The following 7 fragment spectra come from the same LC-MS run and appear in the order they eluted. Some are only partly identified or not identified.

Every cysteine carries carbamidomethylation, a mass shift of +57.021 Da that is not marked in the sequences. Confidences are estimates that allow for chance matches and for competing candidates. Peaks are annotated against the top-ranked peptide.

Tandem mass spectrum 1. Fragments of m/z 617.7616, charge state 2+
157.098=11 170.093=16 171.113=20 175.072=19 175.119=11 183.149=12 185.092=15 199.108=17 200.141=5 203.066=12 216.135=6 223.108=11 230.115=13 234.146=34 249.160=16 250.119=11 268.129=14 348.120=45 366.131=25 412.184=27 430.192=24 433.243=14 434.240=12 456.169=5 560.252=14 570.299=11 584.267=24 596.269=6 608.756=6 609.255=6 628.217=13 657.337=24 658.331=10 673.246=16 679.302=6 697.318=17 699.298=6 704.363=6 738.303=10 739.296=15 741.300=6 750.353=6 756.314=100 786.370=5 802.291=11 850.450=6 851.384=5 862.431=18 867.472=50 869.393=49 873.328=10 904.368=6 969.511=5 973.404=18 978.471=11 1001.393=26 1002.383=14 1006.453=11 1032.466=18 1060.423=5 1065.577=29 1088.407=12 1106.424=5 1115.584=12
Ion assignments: 234.146 is y2 | 433.243 is y4 | 584.267 is y5 | 699.298 is y6 | 756.314 is y7 | 869.393 is y8 | 1032.466 is y9 | 560.252 is y10²⁺ | 203.066 is b2 | 366.131 is b3 | 802.291 is b7 | 873.328 is b8 | 1001.393 is b9 | 1088.407 is b10 | 216.135 is y2-H2O | 738.303 is y7-H2O | 739.296 is y7-NH3 | 851.384 is y8-H2O | 348.120 is b3-H2O | 175.072 is a2 | 1060.423 is a10 | 608.756 is precursor-H2O²⁺ | 609.255 is precursor-NH3²⁺ | 171.113 is internal-IG
Ranking:
1. DSYIGDEAQSK with a sodium ion in place of a proton (+21.982 Da); the site is not settled | fairly confident, 90%

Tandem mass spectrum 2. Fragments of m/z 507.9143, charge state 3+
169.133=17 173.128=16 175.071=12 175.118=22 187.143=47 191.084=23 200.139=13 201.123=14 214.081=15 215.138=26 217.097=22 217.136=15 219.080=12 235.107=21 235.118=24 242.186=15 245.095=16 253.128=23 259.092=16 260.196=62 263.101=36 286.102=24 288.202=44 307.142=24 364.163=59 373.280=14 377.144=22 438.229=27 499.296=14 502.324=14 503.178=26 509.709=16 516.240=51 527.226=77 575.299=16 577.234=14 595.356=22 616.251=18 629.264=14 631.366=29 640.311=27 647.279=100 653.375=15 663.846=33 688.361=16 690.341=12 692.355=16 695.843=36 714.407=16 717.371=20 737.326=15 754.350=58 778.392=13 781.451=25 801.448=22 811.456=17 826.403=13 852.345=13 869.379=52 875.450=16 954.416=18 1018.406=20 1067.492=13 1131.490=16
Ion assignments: none made
Ranking: unidentified

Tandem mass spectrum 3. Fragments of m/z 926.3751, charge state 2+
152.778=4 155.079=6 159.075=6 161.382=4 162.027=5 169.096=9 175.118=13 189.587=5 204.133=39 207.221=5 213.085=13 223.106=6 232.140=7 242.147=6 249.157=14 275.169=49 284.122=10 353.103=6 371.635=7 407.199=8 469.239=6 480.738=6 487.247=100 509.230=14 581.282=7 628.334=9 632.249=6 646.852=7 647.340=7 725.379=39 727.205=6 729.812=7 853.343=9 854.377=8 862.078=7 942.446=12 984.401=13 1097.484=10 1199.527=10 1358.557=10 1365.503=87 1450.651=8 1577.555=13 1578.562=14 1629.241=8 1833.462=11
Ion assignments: 204.133 is y2 | 275.169 is y3 | 487.247 is y5 | 984.401 is y9 | 1097.484 is y10 | 1358.557 is y12 | 159.075 is b2 | 1365.503 is b12 | 469.239 is y5-H2O | 213.085 is internal-PD | 284.122 is internal-PDA
Ranking:
1. ASGDYCTIMTQDPDAGK + a sodium ion in place of a proton (+21.982 Da) (site open) | tentative, 40%

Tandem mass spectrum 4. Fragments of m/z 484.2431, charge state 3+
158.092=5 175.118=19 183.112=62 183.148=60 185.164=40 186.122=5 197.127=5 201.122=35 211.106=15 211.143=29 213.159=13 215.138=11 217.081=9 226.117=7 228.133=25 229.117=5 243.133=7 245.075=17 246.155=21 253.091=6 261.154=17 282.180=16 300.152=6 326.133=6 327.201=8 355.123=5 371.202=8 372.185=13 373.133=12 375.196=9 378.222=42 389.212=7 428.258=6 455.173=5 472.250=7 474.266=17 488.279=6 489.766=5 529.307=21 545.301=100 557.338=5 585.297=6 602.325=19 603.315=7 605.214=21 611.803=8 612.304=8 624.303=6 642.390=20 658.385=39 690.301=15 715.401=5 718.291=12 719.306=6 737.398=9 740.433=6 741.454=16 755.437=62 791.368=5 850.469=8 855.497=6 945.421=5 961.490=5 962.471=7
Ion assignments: none made
Ranking: not identified

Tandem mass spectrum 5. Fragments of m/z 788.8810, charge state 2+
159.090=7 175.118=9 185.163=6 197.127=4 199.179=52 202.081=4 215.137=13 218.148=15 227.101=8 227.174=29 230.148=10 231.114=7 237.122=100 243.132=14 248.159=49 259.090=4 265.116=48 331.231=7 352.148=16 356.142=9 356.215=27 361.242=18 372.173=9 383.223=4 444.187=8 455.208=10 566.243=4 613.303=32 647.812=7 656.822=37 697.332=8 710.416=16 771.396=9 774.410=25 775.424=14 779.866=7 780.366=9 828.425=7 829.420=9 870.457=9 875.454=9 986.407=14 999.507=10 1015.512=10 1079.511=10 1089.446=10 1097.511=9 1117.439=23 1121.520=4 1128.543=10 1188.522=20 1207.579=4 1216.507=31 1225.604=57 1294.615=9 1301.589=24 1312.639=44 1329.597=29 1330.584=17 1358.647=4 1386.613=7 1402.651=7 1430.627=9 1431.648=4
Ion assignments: none made
Ranking: no peptide assigned

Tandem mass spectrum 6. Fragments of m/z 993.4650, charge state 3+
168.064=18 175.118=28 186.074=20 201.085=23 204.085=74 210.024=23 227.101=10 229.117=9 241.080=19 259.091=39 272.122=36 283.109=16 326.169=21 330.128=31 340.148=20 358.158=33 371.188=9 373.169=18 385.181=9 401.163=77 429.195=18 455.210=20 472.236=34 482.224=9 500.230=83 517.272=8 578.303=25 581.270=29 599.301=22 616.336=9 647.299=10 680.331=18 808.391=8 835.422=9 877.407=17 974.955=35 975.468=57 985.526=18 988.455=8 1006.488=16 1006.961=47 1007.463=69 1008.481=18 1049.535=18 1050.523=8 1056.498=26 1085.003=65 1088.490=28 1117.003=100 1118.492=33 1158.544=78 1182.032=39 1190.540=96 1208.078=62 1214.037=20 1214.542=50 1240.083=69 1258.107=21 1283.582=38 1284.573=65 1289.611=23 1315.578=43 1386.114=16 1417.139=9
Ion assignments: 175.118 is y1 | 581.270 is y5 | 680.331 is y6 | 808.391 is y7 | 1049.535 is y9 | 1006.961 is y19²⁺ | 1088.490 is y20²⁺ | 1117.003 is y21²⁺ | 1190.540 is y22²⁺ | 1240.083 is y23²⁺ | 1289.611 is y24²⁺ | 272.122 is b3 | 401.163 is b4 | 500.230 is b5 | 599.301 is b6 | 1214.542 is b11 | 517.272 is y5-CH4SO | 616.336 is y6-CH4SO | 1056.498 is y20-CH4SO²⁺ | 1085.003 is y21-CH4SO²⁺ | 1158.544 is y22-CH4SO²⁺ | 1182.032 is y22-NH3²⁺ | 1208.078 is y23-CH4SO²⁺ | 482.224 is b5-H2O | 373.169 is a4 | 472.236 is a5 | 330.128 is internal-AEE | 340.148 is internal-EEV-H2O | 358.158 is internal-EEV | 429.195 is internal-AEEV | 1007.463 is y19²⁺ 13C
Ranking:
1. AAEEVVFGYPEVTTGAGNDLQQVTSM[Oxidation]AR and a sodium ion in place of a proton (+21.982 Da), position not fixed by the fragments | tentative, 40%

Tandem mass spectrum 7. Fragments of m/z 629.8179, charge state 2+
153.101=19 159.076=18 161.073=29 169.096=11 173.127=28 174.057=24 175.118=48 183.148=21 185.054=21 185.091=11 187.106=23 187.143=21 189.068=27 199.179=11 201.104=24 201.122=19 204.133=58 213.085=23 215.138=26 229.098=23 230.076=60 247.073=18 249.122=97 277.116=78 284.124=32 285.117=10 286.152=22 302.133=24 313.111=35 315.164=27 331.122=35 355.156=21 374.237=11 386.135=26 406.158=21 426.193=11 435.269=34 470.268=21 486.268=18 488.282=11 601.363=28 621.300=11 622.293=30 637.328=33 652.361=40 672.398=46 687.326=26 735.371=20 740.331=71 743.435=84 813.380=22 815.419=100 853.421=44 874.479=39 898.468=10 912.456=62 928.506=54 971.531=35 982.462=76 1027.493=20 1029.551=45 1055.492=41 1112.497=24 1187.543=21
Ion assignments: 204.133 is y2 | 355.156 is y3 | 652.361 is y6 | 815.419 is y7 | 928.506 is y8 | 1029.551 is y9 | 230.076 is b2 | 331.122 is b3 | 1055.492 is b9 | 187.106 is y2-NH3 | 313.111 is b3-H2O | 426.193 is b4-H2O | 1027.493 is a9 | 621.300 is precursor-NH3²⁺
Ranking:
1. DNTLYALIEGK plus a sodium ion in place of a proton (+21.982 Da), site not determined | fairly confident, 90%

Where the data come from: Digestion: trypsin. Spectra from Q Exactive, fragmentation method HCD.